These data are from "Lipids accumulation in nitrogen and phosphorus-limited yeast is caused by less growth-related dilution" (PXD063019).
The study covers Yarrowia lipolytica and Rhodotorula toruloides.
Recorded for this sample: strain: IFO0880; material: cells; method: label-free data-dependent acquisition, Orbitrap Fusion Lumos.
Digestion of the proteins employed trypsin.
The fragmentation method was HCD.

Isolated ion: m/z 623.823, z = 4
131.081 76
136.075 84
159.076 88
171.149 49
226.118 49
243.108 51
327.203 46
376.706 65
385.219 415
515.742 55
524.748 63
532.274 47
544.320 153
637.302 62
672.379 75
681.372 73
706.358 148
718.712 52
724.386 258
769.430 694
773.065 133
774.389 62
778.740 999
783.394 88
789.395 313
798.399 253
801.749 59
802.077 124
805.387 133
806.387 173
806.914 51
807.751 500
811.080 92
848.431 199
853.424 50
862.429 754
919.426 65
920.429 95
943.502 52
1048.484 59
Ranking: {"ASYERPGTGPARPAPSQPQQQLR": "very high"}
Modified residues: none; Elemental formula: C106H170N36O34; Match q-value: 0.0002; Precursor neutral mass: 2491.263 Da; Residues the ladder does not order: P6-G9, P10-A14, P15-S16, Q20-R23
Fragment matches:
m/z 778.740: y21^3
m/z 862.429: b17^2
m/z 769.430: y6
m/z 807.751: y22^3
m/z 385.219: y6^2
m/z 789.395: b16-H2O^2
m/z 724.386: y20^3
m/z 798.399: b16^2
m/z 544.320: y4
m/z 706.358: b14^2
m/z 159.076: b2
m/z 136.075: imm. Y
m/z 131.081: a2
m/z 672.379: y5
m/z 681.372: y19^3
m/z 919.426: b9
m/z 376.706: y6-NH3^2
m/z 943.502: y18^2
m/z 853.424: b17-H2O^2
m/z 226.118: int(QP)